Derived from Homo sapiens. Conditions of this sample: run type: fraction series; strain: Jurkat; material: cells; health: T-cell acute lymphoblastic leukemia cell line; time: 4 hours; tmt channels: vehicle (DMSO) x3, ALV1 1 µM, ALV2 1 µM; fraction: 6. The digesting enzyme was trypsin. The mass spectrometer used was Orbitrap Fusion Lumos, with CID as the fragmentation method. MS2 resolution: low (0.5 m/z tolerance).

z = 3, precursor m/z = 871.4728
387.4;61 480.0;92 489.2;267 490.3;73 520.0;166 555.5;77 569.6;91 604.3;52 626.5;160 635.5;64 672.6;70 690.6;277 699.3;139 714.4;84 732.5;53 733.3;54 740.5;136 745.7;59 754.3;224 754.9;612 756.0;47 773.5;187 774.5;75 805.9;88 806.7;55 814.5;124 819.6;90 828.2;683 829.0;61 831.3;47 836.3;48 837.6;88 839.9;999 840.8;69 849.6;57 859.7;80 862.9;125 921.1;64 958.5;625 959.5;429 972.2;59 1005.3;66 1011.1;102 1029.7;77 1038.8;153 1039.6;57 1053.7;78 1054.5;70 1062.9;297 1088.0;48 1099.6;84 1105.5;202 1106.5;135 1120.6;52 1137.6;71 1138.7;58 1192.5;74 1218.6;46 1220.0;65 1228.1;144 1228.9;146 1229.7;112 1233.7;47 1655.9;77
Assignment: [TMT6plex]-WK[TMT6plex]PPAVNQQFPQEDAGSVR (near certain, 99%)
Modifications: a TMT 6/10/11-plex tag on the N-terminus and a TMT 6/10/11-plex tag on K2
Share of listed intensity explained: 56%
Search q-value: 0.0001
Fragment matches: 828.2: b10++, 958.5: y9, 754.9: b9++, 959.5: y9 M+1, 1062.9: b14++, 690.6: b8++, 489.2: y5, 1105.5: y10, 773.5: b2, 520.0: b5++, 626.5: b7++, 1106.5: y10 M+1, 862.9: y16-H2O++, 814.5: y15-H2O++, 480.0: y9++, 569.6: b6++, 1053.7: b14-H2O++, 774.5: b2 M+1, 490.3: y5 M+1, 1137.6: b6, 1005.3: b13++, 387.4: b2++, 1138.7: b6 M+1, 733.3: y7, 1120.6: b6-NH3, 604.3: y6